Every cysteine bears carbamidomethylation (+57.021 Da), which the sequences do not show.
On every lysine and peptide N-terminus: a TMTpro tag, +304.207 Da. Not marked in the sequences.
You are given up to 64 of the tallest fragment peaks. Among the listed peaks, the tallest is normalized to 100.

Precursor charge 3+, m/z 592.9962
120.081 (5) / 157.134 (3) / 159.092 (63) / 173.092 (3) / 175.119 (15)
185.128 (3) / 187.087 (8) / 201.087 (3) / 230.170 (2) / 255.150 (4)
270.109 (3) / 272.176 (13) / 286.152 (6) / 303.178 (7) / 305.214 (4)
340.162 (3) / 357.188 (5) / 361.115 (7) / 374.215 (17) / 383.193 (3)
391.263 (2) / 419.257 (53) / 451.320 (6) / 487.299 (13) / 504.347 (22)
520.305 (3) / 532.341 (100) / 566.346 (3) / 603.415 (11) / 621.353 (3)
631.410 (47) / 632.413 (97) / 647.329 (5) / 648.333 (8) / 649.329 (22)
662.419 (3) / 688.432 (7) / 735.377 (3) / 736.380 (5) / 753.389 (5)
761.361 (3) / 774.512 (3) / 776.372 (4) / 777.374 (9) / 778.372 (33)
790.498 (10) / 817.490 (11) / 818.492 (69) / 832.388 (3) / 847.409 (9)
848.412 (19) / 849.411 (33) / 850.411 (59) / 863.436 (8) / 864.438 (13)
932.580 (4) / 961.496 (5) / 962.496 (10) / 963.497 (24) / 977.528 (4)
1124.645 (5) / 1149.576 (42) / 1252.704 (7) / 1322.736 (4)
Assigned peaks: b2 532.34, imm W 159.09, b1 419.26, b3 631.41, a2 504.35, y3 374.22, y1 175.12, y4 487.30, b4 817.49, a3 603.42, y7 847.41, y2 303.18, AEC internal 361.12, y2-NH3 286.15, y5 647.33, y3-NH3 357.19, y6 776.37, cleaved tag 305.21, a1 391.26
Candidates, best first:
- NIVWIAECIAQR (almost certain)
PTMs: only the fixed ones | Monoisotopic mass: 1775.9677 Da | Mass error: -0.5 ppm | Cleavages seen: 11 of 11 | Protein: ATPase H+ transporting V0 subunit D1 (Atp6v0d1, F7FFW7) | Residues: 390-401 | Species: Rattus norvegicus | Observed mass: 1775.967 Da | Order taken from the database: none

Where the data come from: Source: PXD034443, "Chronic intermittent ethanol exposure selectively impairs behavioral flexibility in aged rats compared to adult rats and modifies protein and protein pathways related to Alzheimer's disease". Taxonomy: Rattus norvegicus. Experimental condition: material: hippocampus; time: young adult (8 weeks old at start); tmt mix: ethanol gavage and water gavage rats; fraction: 14. The peptides result from digestion with trypsin. Instrument = Q Exactive HF.